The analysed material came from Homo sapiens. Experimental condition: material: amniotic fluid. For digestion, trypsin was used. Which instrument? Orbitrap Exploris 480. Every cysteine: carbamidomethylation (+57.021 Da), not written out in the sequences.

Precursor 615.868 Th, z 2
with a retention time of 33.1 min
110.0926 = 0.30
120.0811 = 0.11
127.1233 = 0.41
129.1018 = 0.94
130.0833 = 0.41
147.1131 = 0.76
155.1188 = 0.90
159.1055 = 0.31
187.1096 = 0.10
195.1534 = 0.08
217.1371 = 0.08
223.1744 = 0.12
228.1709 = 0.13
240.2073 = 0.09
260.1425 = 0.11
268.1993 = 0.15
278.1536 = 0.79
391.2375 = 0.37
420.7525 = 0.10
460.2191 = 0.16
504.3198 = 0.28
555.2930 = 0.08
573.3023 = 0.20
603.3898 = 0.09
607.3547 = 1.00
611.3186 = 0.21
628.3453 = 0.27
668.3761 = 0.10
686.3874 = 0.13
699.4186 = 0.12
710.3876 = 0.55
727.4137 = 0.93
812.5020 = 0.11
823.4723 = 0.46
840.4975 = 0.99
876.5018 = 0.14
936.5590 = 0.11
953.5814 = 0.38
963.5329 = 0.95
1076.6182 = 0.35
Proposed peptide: [+26.0157]-KLSSWVLLMK (strong)
Modified residues: an acetaldehyde adduct on the N-terminus
Monoisotopic mass: 1229.7206 Da
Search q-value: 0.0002
Neutral mass: 1229.721 Da
Order taken from the database: S4-W5
Annotation: precursor-NH3++ 607.3547 | b7+ 840.4975 | y8+ 963.5329 | y1-H2O+ 129.1018 | b6+ 727.4137 | b1+ 155.1188 | y2+ 278.1536 | y1+ 147.1131 | b6-NH3+ 710.3876 | b7-NH3+ 823.4723 | a1+ 127.1233 | b8+ 953.5814 | y3+ 391.2375 | y9+ 1076.6182 | y4+ 504.3198 | b5+ 628.3453 | b5-NH3+ 611.3186 | int. SSWV 460.2191 | b2+ 268.1993 | y7+ 876.5018 | a6+ 699.4186 | b8-NH3+ 936.5590 | y2-H2O+ 260.1425 | a7+ 812.5020 | b7++ 420.7525 | y5+ 603.3898 | a2+ 240.2073